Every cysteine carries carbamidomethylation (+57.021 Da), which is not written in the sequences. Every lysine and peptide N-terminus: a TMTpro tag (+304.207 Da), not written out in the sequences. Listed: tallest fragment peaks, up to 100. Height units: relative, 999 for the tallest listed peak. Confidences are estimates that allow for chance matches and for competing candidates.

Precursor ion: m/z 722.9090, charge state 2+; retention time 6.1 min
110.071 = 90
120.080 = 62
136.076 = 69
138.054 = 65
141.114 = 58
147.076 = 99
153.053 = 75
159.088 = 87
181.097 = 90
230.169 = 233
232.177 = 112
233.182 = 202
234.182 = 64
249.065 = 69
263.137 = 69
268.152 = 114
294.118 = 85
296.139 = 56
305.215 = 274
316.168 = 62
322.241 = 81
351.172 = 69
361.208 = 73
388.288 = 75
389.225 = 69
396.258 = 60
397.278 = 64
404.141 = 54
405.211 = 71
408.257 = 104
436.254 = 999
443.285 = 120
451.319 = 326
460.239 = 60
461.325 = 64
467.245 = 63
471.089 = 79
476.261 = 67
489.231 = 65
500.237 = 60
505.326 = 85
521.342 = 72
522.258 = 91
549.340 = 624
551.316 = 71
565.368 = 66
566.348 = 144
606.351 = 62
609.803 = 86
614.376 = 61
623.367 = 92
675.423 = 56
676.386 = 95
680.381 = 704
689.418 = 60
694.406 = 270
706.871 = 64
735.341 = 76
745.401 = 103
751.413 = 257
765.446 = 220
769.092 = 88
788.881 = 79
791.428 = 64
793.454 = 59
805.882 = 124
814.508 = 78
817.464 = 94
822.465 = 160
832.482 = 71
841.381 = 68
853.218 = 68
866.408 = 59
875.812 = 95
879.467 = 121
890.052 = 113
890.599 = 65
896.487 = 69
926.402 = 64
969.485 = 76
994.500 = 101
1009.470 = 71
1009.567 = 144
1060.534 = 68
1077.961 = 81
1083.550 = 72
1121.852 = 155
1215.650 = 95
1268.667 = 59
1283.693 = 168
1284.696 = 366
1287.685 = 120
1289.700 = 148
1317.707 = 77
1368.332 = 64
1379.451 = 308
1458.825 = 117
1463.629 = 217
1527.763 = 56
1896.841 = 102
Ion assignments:
  436.254 b1+
  680.381 b3+
  549.340 b2+
  451.319 y1+
  305.215 intact tag
  694.406 y4+
  751.413 b4+
  765.446 y5+
  822.465 b5+
  566.348 y2+
  1009.567 y7+
  879.467 b6+
  408.257 a1+
  994.500 b7+
  676.386 y4-H2O+
  623.367 y3+
  521.342 a2+
  896.487 y6+
  606.351 y3-NH3+
  316.168 int. LMA
Leading candidate: MLMAAGDK
ID confidence: 99%
Not ruled out: n/a
Modified residues: only the fixed ones | Molecular formula: C50[13C]14H111N11[15N]4O17S2 | Monoisotopic mass: 1443.8075 Da | Backbone bonds with an ion: 7 of 7 | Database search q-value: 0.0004 | Protein's organism: Homo sapiens

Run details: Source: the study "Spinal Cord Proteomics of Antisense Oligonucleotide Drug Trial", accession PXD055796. In terms of species, the sample is from Homo sapiens. Digestion was done with trypsin. Note that the data were acquired on Orbitrap Astral with HCD fragmentation.